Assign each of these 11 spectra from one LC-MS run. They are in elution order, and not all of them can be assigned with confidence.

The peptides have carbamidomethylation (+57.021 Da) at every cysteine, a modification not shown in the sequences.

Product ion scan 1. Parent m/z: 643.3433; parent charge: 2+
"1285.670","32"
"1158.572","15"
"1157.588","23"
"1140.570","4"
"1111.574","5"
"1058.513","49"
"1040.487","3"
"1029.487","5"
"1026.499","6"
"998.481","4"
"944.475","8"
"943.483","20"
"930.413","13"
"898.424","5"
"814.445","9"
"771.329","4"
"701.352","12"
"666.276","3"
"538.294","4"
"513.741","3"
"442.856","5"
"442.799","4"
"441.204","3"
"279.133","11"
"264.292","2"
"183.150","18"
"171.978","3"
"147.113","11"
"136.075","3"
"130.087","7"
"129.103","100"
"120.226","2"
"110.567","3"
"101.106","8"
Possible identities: no reliable match

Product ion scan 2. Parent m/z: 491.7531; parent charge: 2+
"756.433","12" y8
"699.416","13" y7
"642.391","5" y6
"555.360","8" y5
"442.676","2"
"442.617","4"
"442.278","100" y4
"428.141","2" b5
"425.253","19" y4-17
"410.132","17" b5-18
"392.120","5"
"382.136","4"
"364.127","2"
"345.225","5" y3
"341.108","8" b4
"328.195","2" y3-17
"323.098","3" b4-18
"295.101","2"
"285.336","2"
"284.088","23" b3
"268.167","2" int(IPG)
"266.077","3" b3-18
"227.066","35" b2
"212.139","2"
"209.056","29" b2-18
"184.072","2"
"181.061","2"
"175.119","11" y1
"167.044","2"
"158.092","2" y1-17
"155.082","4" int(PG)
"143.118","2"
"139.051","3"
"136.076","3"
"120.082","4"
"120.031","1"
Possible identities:
1) EN(-17.03)GGSIPGIR: fair

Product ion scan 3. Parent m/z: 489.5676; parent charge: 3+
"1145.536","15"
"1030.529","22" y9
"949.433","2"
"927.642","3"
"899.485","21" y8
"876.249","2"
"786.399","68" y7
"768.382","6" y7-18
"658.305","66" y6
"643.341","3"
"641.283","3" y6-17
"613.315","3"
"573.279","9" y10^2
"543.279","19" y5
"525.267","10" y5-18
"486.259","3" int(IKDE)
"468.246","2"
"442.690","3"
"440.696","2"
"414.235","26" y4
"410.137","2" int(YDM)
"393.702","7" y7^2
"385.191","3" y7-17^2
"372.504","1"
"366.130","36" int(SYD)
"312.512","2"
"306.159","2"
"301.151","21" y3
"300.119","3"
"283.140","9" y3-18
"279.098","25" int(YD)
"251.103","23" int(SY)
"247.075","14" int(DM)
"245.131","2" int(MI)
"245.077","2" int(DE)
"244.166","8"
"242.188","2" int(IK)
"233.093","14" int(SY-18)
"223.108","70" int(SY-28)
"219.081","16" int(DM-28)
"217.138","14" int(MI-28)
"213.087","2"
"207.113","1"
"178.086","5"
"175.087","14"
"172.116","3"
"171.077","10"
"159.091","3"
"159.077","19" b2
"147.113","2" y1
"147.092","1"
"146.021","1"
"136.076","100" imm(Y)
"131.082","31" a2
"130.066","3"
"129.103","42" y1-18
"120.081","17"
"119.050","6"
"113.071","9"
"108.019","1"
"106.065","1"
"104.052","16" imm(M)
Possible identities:
1) ASYDMIKDELN(-17.03)GK: fair

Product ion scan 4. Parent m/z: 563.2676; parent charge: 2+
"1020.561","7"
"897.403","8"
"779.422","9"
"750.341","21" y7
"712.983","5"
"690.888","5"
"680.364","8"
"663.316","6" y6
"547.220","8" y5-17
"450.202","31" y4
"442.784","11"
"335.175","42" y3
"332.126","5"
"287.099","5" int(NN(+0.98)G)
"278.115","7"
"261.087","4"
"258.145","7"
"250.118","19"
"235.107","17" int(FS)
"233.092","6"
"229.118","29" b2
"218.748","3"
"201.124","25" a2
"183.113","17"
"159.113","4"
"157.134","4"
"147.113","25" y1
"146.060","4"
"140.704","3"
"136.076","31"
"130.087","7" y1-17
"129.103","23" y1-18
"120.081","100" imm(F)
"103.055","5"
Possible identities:
1) LDFSVNN(+0.98)GMK: firm
Modifications: deamidation on N7
Monoisotopic mass: 1124.5172 Da
Source protein: Lipoprotein (HMPREF9195_00358, A0AA87NT64)

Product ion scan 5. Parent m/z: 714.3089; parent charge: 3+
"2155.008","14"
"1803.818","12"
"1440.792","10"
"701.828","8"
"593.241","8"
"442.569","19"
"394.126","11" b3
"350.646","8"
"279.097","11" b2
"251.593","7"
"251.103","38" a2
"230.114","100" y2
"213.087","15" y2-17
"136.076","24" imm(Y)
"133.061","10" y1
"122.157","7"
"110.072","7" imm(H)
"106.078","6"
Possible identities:
1) DYDAAVIATGHCGFGM(+15.99)GATPN: speculative
2) DYDAAVIATGH(+15.99)CGFGMGATPN: speculative
The site of the modification is ambiguous.

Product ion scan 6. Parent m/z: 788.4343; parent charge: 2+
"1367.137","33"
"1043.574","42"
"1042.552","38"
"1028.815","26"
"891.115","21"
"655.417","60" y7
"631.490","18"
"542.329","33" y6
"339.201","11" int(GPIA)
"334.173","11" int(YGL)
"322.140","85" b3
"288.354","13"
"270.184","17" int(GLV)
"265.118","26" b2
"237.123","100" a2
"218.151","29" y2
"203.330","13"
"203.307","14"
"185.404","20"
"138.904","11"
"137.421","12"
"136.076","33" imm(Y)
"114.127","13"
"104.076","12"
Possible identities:
1) TYGLVAGCVIGGPIAK: good
Modifications: only the fixed ones
Monoisotopic mass: 1574.8490 Da
Source protein: Sodium/glutamate symporter (HMPREF9195_01427, A0AA87NRC1)
Cleavage: one end was not made by the enzyme

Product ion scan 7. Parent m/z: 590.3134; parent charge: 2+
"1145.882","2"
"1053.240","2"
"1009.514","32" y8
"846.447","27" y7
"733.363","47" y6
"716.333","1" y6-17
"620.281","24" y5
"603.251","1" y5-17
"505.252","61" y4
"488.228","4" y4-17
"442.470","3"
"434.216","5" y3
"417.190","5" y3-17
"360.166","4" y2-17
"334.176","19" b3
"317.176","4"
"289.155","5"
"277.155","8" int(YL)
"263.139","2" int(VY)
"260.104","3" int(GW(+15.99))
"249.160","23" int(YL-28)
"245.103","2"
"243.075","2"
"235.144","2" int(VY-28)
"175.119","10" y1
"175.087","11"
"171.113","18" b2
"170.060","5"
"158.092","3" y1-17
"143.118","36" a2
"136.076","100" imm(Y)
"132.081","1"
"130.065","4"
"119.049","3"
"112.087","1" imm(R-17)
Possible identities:
1) AVYLLDAGW(+15.99)R: fair

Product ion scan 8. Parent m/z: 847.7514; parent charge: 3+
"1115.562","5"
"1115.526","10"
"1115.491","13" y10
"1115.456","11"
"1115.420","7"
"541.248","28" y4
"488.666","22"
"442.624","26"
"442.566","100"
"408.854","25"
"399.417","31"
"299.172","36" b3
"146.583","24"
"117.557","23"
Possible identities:
1) NALSNNTIQELNISDTTGICYAK picked at isotope +1: tentative

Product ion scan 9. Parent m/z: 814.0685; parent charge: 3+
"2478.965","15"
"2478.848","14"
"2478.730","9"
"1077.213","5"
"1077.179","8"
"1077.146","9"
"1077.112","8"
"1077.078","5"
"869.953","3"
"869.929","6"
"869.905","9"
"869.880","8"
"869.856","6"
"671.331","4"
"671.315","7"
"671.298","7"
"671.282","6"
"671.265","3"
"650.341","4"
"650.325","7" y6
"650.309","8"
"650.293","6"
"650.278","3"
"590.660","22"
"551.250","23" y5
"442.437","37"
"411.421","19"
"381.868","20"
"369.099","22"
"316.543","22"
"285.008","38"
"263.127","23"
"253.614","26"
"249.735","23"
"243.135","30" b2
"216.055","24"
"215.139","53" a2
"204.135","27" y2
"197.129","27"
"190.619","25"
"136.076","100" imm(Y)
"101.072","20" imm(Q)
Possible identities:
1) ELISEADVLGNYQGSTLVTMDGK: tentative

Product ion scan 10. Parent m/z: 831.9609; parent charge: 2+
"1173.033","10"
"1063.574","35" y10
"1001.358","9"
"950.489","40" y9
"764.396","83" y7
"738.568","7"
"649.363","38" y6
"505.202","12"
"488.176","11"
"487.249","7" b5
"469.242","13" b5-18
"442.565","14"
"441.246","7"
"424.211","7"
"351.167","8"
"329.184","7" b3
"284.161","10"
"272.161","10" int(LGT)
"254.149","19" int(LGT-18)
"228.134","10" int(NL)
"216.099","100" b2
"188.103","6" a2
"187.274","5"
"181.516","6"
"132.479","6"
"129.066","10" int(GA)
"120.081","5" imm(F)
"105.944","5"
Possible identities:
1) TNLGTILSVN(+0.98)GANFLK: good
Modifications: deamidation on N10
Monoisotopic mass: 1661.8988 Da
Source protein: AbgT transporter (HMPREF9195_01806, A0AA87NP02)

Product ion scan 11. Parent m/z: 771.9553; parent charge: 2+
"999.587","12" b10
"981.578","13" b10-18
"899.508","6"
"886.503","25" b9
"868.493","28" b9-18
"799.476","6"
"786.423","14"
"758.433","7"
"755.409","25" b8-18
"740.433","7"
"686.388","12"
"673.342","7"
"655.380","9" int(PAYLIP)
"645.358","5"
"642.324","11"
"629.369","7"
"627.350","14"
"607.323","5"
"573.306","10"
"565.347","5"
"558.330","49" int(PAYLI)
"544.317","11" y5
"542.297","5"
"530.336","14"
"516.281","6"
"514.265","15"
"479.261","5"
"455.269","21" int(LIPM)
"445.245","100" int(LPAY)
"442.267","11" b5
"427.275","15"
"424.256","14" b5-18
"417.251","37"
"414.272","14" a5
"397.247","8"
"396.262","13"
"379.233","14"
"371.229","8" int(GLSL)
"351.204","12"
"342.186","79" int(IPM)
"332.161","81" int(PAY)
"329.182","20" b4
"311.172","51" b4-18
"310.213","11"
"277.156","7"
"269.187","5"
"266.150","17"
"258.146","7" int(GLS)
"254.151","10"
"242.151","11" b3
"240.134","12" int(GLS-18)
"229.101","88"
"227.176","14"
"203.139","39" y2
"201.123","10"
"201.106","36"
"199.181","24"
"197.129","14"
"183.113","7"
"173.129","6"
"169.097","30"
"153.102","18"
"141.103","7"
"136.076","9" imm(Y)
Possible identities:
1) AGLSLPAYLIPMLIA: good
Modifications: none
Monoisotopic mass: 1541.8891 Da
Source protein: Sodium/glutamate symporter (HMPREF9195_01427, A0AA87NRC1)
Cleavage: one end was not made by the enzyme

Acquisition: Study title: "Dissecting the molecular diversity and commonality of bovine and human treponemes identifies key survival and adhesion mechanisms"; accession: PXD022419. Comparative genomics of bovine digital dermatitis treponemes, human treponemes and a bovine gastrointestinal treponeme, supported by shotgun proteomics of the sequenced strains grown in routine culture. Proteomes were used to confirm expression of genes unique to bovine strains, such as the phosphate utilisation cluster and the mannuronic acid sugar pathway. Conditions of this sample: material: cell pellet. Proteolysis was carried out with trypsin. For these measurements the instrument was Q Exactive.